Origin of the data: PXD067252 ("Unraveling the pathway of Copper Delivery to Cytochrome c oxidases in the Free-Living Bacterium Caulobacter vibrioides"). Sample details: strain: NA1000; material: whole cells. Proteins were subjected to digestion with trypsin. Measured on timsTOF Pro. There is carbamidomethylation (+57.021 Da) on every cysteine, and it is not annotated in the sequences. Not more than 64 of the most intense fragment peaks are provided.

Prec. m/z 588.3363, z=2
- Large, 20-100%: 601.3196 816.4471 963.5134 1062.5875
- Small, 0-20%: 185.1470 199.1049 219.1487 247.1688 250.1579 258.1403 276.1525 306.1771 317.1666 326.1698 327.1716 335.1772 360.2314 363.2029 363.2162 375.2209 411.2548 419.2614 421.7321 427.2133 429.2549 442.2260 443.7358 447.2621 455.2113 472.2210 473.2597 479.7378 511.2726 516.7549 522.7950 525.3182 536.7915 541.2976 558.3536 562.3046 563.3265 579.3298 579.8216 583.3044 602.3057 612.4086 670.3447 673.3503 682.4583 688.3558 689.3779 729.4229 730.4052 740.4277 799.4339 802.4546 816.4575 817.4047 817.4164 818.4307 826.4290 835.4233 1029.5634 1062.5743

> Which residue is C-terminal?
It is lysine (K).

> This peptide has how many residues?
A total of 10 residues.

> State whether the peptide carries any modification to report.
No reportable modification.

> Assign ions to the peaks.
{"y2+": 276.1525, "y3+": 375.2209, "y5+": 601.3196, "y6+": 729.4229, "y7+": 816.4471, "y8+": 963.5134, "y9+": 1062.5875, "b3+": 360.2314, "b4+": 447.2621, "b9+": 1029.5634, "y2-H2O+": 258.1403, "y5-H2O+": 583.3044, "y7-NH3+": 799.4339, "y8-H2O++": 473.2597, "y9-H2O++": 522.7950, "b4-H2O+": 429.2549, "precursor-H2O++": 579.3298, "precursor-NH3++": 579.8216, "internal PEV": 326.1698, "internal FSK": 363.2029, "internal PEVE": 455.2113}

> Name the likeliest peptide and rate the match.
IVFSKPEVEK
Posterior probability: 99%

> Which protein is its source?
Cytochrome c2 (CCNA_03030, A0A0H3CC26), residues 29 to 38.

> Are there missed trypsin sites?
Zero.

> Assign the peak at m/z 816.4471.
It is y7+ at m/z 816.4471: the last 7 residues (SKPEVEK), charge 1+.

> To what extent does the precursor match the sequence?
The theoretical m/z is 588.3372, which gives an error of -1.5 ppm.